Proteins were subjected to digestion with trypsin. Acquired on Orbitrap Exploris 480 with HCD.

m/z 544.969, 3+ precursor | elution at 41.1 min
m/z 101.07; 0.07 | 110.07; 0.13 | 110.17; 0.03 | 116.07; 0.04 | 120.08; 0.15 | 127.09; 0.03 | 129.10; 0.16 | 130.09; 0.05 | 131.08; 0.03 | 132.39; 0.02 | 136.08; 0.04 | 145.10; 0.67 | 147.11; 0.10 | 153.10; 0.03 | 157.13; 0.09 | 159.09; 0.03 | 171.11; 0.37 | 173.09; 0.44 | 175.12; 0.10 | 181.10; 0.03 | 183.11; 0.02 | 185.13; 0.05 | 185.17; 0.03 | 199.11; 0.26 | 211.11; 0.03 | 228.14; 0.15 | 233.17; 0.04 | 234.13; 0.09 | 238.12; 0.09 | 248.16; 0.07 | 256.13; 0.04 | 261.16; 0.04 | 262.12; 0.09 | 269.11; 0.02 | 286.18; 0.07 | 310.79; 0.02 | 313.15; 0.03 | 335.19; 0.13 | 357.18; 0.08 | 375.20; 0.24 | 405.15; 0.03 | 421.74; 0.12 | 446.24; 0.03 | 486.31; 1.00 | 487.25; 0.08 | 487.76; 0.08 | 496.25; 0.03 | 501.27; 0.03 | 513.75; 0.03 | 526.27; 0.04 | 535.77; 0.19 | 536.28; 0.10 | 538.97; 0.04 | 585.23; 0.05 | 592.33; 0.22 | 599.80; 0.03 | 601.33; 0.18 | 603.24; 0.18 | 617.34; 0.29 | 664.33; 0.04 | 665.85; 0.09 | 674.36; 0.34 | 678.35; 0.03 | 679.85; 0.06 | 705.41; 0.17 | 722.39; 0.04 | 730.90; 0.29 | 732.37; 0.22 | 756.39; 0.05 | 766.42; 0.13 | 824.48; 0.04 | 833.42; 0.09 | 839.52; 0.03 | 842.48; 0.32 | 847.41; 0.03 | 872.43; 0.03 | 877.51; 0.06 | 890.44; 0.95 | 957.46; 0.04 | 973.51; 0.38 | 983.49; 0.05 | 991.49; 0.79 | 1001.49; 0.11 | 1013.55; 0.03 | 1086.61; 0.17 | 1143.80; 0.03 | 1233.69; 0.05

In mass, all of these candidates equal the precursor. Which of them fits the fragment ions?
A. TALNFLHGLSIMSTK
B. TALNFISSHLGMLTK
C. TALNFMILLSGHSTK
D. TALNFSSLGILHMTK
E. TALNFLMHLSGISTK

Option: E; peptide: TALNFLMHLSGISTK.

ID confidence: 99%
Identified fragments: 145.10: a2, 173.09: b2, 973.51: y9, 674.36: y12^2, 842.48: y8, 730.90: y13^2, 617.34: y11^2, 375.20: internal LNF, 592.33: y6, 705.41: y7, 1086.61: y10, 129.10: y1-H2O, 120.08: Imm-F, 335.19: y3, 766.42: y14^2, 110.07: Imm-H, 421.74: y8^2, 147.11: y1, 665.85: y12-NH3^2, 286.18: b3, 248.16: y2, 1233.69: y11, 130.09: y1-NH3, 722.39: y13-NH3^2, 116.07: y2-NH3^2, 824.48: y8-H2O, 538.97: prec-H2O^3, 159.09: y3-H2O^2, 446.24: internal ALNF